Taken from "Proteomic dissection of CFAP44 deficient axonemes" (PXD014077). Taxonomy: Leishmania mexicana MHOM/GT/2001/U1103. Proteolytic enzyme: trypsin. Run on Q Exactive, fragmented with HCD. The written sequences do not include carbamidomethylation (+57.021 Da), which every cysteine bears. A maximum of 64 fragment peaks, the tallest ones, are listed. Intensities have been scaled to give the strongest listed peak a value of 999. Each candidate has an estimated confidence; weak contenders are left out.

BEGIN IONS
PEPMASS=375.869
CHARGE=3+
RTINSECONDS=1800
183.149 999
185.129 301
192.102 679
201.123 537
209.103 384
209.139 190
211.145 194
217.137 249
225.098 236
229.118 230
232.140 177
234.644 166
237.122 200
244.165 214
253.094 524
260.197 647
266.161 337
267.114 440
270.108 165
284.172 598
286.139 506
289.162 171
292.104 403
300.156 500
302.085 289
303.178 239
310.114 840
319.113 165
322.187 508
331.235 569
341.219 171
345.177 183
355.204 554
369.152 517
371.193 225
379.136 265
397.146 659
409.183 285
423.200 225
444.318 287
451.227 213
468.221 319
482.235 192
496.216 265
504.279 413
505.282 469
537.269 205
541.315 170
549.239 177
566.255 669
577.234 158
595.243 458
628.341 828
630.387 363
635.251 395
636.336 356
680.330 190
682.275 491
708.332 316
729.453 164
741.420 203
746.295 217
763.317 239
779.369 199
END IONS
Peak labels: 397.146 -> b4 | 260.197 -> y2 | 331.235 -> y3 | 369.152 -> a4 | 682.275 -> b7 | 630.387 -> y6 | 468.221 -> a5 | 444.318 -> y4 | 379.136 -> b4-H2O | 496.216 -> b5 | 549.239 -> b6-H2O | 729.453 -> y7
Leading candidate: SGDHVADIALK
Match probability: 0.99
Intensity explained: 21% | Cleavages seen: 5 of 10 | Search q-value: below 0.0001 | Protein match: Guanine nucleotide-binding protein subunit beta-like protein (LMXM_07_1080, E9ALC7) | Organism: Leishmania mexicana | Precursor neutral mass: 1124.585 Da | Order not fixed by the main ion series: S1-H4, A6-D7, L10-K11